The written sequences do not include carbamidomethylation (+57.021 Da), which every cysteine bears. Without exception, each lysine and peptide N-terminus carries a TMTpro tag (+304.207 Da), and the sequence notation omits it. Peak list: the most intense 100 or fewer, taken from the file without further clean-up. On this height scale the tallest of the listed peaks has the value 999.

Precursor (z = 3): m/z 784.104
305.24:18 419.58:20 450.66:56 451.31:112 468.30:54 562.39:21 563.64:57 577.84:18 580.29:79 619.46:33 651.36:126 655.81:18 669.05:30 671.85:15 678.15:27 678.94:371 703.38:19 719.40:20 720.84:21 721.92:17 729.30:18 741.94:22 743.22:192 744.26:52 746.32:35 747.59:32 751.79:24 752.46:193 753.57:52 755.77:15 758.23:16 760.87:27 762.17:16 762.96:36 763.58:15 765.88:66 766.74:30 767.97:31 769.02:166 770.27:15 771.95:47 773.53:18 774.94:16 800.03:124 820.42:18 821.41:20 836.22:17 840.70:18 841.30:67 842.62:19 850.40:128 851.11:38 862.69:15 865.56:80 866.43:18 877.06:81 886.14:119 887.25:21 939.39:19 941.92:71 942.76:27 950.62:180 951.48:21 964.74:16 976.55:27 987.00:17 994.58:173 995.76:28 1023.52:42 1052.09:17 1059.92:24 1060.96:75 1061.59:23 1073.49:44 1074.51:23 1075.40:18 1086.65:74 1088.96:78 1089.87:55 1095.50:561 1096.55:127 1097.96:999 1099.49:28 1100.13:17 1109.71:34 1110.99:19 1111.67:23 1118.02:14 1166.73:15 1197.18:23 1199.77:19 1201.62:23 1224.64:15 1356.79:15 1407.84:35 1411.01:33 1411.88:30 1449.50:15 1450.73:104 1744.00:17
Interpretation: YKPES[Formyl]DELTAEK (confidence 85%)
Modifications: formylation on S5; Chemical formula: C86[13C]21H171N17[15N]6O34; Theoretical neutral mass: 2349.2885 Da; Explained intensity: 36%; Cleavages seen: 8 of 11; Protein: Protein disulfide-isomerase (P4hb, P09103); Residues: 329-340; Species: Mus musculus; Neutral mass: 2349.290 Da
Peak identities: 451.31 -> y1, 468.30 -> b1, 562.39 -> y2-H2O, 580.29 -> y2, 651.36 -> y3, 678.94 -> b6++, 743.22 -> b7++, 752.46 -> y4, 753.57 -> y4 M+1, 800.03 -> b8++, 850.40 -> b9++, 865.56 -> y5, 866.43 -> y5 M+1, 877.06 -> b10-H2O++, 886.14 -> b10++, 950.62 -> b11++, 976.55 -> y6-H2O, 994.58 -> y6, 995.76 -> y6 M+1, 1450.73 -> y10

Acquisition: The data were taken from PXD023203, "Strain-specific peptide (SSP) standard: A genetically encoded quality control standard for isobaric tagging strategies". Taxon: Mus musculus. Sample conditions: material: liver; mixed channels: liver from 8 mouse strains (129S1/SvImJ, A/J, C57BL/6J, CAST/EiJ, NOD/ShiLtJ, NZO/HlLtJ, PWK/PhJ, WSB/EiJ). Digestion of the proteins employed trypsin. Instrument = Orbitrap Eclipse; fragmentation = CID. MS2 resolution: low (0.5 m/z tolerance).